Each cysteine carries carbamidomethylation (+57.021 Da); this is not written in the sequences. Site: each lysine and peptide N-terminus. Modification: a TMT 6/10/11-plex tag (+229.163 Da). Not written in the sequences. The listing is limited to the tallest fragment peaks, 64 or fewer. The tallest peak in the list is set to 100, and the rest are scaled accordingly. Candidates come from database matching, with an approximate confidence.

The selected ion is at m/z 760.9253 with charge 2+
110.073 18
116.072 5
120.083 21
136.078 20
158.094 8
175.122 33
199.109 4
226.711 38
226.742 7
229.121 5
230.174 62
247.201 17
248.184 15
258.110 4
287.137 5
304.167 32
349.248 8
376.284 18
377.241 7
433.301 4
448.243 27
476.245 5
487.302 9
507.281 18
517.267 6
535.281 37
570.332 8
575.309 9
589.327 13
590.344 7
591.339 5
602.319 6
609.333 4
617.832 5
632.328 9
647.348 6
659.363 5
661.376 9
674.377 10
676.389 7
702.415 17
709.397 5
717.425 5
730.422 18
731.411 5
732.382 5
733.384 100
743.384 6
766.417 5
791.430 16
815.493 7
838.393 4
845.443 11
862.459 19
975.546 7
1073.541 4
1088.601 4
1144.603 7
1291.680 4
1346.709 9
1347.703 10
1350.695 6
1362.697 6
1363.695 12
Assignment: FAIDDAILEER - near certain
Modified residues: only the fixed ones; Molecular formula: C65[13C]4H110N15[15N]O22; Precursor mass error: +18.1 ppm; Share of listed intensity explained: 35%; Bonds covered: 9 of 10; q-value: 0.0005; Measured neutral mass: 1519.836 Da; Peptide ends: one end was not made by the enzyme
Labelled peaks: [(175.122, "y1"), (304.167, "y2"), (659.363, "y5"), (730.422, "y6"), (845.443, "y7"), (1073.541, "y9"), (1144.603, "y10"), (377.241, "b1"), (676.389, "b4"), (791.430, "b5"), (862.459, "b6"), (975.546, "b7"), (1088.601, "b8"), (1346.709, "b10"), (158.094, "y1-NH3"), (287.137, "y2-NH3"), (349.248, "a1"), (120.083, "imm. F"), (230.174, "whole tag"), (1347.703, "b10 isotope")]

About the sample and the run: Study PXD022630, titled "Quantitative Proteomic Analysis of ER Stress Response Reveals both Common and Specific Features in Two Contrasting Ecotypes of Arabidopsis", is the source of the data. This sample is of Arabidopsis thaliana origin. Digestion: trypsin. The instrument was Q Exactive, and the fragmentation method was HCD.